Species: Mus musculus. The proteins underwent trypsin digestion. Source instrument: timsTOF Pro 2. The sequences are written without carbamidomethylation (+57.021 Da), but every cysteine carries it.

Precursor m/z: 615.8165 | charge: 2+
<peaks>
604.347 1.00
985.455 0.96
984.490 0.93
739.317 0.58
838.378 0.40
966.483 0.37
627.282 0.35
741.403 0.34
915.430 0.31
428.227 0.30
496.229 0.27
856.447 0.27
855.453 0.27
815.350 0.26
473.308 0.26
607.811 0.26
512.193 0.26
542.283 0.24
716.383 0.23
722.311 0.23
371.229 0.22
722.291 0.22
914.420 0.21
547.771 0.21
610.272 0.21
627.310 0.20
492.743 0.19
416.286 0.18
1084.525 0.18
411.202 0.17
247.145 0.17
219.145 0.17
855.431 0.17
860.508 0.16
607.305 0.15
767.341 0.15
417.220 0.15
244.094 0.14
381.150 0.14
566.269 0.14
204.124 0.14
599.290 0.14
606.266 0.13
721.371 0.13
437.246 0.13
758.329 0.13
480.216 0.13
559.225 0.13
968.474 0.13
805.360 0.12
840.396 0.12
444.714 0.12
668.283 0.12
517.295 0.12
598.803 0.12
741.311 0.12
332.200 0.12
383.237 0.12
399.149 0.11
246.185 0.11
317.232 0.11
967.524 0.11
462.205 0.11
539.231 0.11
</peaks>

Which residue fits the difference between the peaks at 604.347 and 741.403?
A gap of 137.056 fits histidine (H), residue mass 137.059.

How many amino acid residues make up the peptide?
11 amino acid residues.

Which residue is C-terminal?
K (lysine).

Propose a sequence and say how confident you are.
- FVENHMGVAVK (99%)

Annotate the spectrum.
244.094 int EN | 246.185 y2 | 247.145 b2 | 381.150 int ENH | 416.286 y4 | 428.227 y8(2+) | 473.308 y5 | 492.743 y9(2+) | 512.193 int ENHM | 542.283 y10(2+) | 599.290 a5 | 604.347 y6 | 607.305 parent-NH3(2+) | 610.272 b5-NH3 | 627.282 b5 | 741.311 b6-NH3 | 741.403 y7 | 758.329 b6 | 815.350 b7 | 855.453 y8 | 914.420 b8 | 966.483 y9-H2O | 984.490 y9 | 985.455 b9 | 1084.525 b10

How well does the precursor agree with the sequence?
Theory gives m/z 615.8186; the error is then -3.4 ppm.

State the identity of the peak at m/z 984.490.
For m/z 984.490, the assignment is y9: the last 9 residues (ENHMGVAVK), charge 1+.

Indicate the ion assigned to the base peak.
m/z 604.347: y6, the last 6 residues (MGVAVK), charge 1+.

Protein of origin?
Adenylosuccinate synthetase isozyme 1 (Adss1, P28650), residues 432 to 442.